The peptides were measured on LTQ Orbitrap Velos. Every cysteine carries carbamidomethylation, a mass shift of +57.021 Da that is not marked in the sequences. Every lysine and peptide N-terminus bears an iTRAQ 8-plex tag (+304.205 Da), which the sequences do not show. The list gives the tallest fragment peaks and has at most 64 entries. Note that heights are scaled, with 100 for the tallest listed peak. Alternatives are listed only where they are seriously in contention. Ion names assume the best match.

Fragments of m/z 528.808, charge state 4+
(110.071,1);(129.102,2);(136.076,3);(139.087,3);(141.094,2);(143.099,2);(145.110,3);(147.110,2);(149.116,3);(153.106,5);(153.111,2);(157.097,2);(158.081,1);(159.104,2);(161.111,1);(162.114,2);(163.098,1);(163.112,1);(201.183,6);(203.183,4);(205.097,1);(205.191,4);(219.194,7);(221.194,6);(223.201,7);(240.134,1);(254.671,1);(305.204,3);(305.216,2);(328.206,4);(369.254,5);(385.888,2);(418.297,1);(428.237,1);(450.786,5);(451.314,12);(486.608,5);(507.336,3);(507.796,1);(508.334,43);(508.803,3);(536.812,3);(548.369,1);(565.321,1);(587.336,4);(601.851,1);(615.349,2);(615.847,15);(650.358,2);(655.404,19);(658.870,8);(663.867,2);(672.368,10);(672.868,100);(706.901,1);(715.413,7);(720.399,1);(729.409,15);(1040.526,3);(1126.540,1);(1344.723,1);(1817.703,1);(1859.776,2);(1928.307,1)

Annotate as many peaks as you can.
y(1) 451.314, y(2) 508.334, y(2)++ 254.671, y(3) 655.404, y(3)++ 328.206, b(1)++ 369.254, b(2)++ 450.786, b(4)++ 536.812, b(5)++ 587.336, b(6)++ 615.847, b(7) 1344.723, b(7)++ 672.868, b(8)++ 729.409, b(7)-H2O++ 663.867, b(8)-H2O++ 720.399, int FG 205.097, Imm-Y 136.076, cleaved tag 305.216

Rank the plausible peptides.
KYDGTGNIFGK, 99%

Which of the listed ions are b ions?
b1, b2, b4, b5, b6, b7 and b8.

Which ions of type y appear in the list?
y1, y2 and y3.

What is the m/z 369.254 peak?
That peak, m/z 369.254, is b(1)++: the first residue (K), charge 2+.